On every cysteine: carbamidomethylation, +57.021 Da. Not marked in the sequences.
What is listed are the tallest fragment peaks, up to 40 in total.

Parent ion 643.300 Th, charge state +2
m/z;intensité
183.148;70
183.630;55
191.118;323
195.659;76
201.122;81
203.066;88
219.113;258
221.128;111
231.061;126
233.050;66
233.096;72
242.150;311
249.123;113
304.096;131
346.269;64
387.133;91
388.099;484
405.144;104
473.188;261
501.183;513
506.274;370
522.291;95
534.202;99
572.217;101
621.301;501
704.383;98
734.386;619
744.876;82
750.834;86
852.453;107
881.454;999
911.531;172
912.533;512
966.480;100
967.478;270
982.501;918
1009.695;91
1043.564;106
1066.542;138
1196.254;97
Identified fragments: 506.27 is y(4); 621.30 is y(5); 734.39 is y(6); 881.45 is y(7); 982.50 is y(8); 304.10 is b(3); 405.14 is b(4); 387.13 is b(4)-H2O; 534.20 is b(5)-H2O; 201.12 is int. TV; 221.13 is int. TF-CO; 233.10 is int. MT; 249.12 is int. TF
What it could be:
1. DGMTFLDMTVR - very strong, 99%
Monoisotopic mass: 1284.5842 Da
Explained intensity: 47%
Bonds covered: 5 of 10
Protein's organism: Chaetomium thermophilum

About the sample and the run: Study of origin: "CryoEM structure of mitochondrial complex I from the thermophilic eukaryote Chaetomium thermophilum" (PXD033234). Sample species: Thermochaetoides thermophila. Sample conditions: material: purified mitochondrial complex I. Proteins were proteolysed with trypsin. Setup: Orbitrap Fusion Lumos, HCD.